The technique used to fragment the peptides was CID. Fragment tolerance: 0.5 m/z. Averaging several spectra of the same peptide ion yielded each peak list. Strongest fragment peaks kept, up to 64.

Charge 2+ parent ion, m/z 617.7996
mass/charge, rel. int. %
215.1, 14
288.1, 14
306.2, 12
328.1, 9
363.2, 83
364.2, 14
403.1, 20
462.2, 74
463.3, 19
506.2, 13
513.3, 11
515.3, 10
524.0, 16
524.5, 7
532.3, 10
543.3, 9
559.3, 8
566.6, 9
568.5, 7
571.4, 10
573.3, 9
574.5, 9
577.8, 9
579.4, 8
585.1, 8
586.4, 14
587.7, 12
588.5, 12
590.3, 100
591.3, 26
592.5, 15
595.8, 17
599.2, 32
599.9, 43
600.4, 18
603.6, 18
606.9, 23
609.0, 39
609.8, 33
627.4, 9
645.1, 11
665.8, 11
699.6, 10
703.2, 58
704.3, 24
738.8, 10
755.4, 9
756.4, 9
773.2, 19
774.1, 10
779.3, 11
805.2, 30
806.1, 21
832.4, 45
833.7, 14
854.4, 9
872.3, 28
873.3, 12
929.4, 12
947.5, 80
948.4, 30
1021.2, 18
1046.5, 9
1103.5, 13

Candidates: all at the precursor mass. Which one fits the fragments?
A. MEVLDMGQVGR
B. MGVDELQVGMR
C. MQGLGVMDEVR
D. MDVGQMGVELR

MGVDELQVGMR, listed as B. Count of matched b and y ions: 2 for A, 17 for B, 5 for C and 7 for D.

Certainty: 0.99
Peak assignments:
288.1 → b3
306.2 → y2
363.2 → y3
364.2 → y3 isotope
403.1 → b4
462.2 → y4
463.3 → y4 isotope
524.0 → y9(2+)
532.3 → b5
590.3 → y5
591.3 → y5 isotope
609.0 → p-18(2+)
645.1 → b6
703.2 → y6
704.3 → y6 isotope
755.4 → b7-18
773.2 → b7
774.1 → b7 isotope
832.4 → y7
854.4 → b8-18
872.3 → b8
873.3 → b8 isotope
929.4 → b9
947.5 → y8
948.4 → y8 isotope
1046.5 → y9
1103.5 → y10